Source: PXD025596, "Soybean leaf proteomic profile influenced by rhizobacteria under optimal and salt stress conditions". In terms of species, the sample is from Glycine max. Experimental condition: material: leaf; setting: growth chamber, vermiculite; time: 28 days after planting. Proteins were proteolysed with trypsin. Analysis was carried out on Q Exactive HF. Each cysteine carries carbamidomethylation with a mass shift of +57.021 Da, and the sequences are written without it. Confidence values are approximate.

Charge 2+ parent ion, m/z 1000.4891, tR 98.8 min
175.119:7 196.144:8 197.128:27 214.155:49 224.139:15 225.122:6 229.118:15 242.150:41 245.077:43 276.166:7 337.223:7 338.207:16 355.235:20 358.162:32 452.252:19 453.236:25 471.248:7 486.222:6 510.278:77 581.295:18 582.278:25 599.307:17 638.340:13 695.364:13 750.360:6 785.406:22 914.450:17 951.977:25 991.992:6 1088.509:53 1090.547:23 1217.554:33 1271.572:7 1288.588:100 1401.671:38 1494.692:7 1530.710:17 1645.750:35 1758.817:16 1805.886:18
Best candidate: QLIDEIAESSEFQPHTR
Confidence: confident, 99%
Not ruled out: none
Mods: none
Molecular formula: C86H134N24O31
Calculated monoisotopic mass: 1998.9647 Da
Share of listed intensity explained: 87%
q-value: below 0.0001
Species: Glycine max
Residues the ladder does not order: Q1-L2, P14-H15
Ions assigned:
175.119 → y_1
214.155 → a_2
224.139 → b_2-H2O
225.122 → b_2-NH3
229.118 → internal-ID
242.150 → b_2
245.077 → internal-DE
276.166 → y_2
337.223 → b_3-H2O
338.207 → b_3-NH3
355.235 → b_3
358.162 → internal-IDE
452.252 → b_4-H2O
453.236 → b_4-NH3
471.248 → internal-LIDE
510.278 → y_4
581.295 → b_5-H2O
582.278 → b_5-NH3
599.307 → b_5
638.340 → y_5
695.364 → b_6-NH3
785.406 → y_6
914.450 → y_7
991.992 → prec-NH3(2+)
1088.509 → y_9
1217.554 → y_10
1271.572 → y_11-NH3
1288.588 → y_11
1401.671 → y_12
1530.710 → y_13
1645.750 → y_14
1758.817 → y_15